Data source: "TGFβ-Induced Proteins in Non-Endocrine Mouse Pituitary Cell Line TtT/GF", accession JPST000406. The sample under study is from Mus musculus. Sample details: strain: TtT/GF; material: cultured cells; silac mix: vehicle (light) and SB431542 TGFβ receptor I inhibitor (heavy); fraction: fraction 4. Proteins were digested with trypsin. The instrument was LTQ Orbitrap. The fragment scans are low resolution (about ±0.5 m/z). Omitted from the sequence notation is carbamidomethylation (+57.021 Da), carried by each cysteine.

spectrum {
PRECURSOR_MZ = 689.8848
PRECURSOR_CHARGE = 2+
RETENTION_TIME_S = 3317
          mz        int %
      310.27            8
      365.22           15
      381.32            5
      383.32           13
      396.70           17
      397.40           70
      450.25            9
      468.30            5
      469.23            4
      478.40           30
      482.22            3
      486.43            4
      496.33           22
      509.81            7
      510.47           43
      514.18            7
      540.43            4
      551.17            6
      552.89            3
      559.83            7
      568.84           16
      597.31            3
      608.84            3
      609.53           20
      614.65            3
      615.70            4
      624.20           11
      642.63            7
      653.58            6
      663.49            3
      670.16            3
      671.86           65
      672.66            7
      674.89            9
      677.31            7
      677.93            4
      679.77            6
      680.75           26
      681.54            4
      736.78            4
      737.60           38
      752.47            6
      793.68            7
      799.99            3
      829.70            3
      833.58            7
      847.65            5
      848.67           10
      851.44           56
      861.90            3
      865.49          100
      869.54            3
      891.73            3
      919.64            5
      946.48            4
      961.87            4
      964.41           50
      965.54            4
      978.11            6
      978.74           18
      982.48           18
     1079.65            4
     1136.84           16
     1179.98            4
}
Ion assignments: y2 310.27, y3 397.40, y4 510.47, y5 609.53, y6 737.60, y7 865.49, y8 978.74, y9++ 540.43, y10 1136.84, y10++ 568.84, b6 642.63, b8 869.54, y7-H2O 847.65, y7-NH3 848.67, b4-H2O 383.32, b5-H2O 496.33, b7-H2O 752.47, a5 486.43
Leading candidate: ELGTIQQVISER[+6.0201]
Estimated confidence: confident, 99%
Chemical formula: C52[13C]6H101N17O21 | Calculated monoisotopic mass: 1377.7559 Da | Explained intensity: 46% | Bond coverage: 9 of 11 | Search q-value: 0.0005 | From protein: Collagen alpha-3(VI) chain (Col6a3, E9PWQ3) | Protein positions: 1190-1201 | Residues the ladder does not order: E1-L2, E11-R12